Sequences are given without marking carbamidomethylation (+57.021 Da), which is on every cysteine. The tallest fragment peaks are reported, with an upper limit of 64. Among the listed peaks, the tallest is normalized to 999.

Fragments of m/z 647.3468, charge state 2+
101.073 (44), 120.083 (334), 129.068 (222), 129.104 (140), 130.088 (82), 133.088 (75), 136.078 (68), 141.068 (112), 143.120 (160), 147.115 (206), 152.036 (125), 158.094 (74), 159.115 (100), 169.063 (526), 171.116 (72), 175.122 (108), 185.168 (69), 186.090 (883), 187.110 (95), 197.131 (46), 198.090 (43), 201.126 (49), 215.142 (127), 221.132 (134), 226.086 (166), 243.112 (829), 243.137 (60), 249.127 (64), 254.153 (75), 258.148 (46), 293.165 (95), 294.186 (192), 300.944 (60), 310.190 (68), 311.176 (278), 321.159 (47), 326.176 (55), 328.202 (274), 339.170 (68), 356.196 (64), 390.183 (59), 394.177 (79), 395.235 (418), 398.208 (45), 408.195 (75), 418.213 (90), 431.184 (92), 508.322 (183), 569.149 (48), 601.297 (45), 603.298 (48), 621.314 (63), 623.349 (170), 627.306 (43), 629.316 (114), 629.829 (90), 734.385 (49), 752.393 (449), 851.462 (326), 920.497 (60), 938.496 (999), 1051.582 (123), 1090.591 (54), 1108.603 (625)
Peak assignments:
147.115 y1 +K
294.186 y2 +F
395.235 y3 +T
508.322 y4 +I
623.349 y5 +D
752.393 y6 +E
851.462 y7 +V
938.496 y8 +S
1051.582 y9 +L
1108.603 y10 +G
186.090 b2 +GQ
243.112 b3 +G
356.196 b4 +L
129.104 y1-H2O
130.088 y1-NH3
734.385 y6-H2O
1090.591 y10-H2O
169.063 b2-NH3
226.086 b3-NH3
339.170 b4-NH3
158.094 a2
328.202 a4
143.120 internal GL-CO
159.115 internal SV-CO
171.116 internal GL
187.110 internal SV
197.131 internal IT-H2O
201.126 internal LS
215.142 internal IT
221.132 internal TF-CO
249.127 internal TF
258.148 internal GLS
431.184 internal SVED
101.073 Imm-Q
120.083 Imm-F
Best match: GQGLSVEDITFK
Probability: 0.99
Formula: C57H92N14O20
Monoisotopic mass: 1292.6612 Da
Matched intensity: 77%
Bond coverage: 10 of 11
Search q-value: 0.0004
Species: Carnobacterium divergens
Measured neutral mass: 1292.679 Da
Residues whose order the peaks leave open: G1-Q2

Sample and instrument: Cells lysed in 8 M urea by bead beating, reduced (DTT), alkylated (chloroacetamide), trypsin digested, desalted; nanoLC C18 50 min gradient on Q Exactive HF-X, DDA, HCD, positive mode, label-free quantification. Recorded for this sample: material: bacterial cells; medium: meat simulation medium; time: exponential growth phase. Enzymatic digestion was performed using trypsin. Which instrument and fragmentation? Q Exactive HF-X and HCD.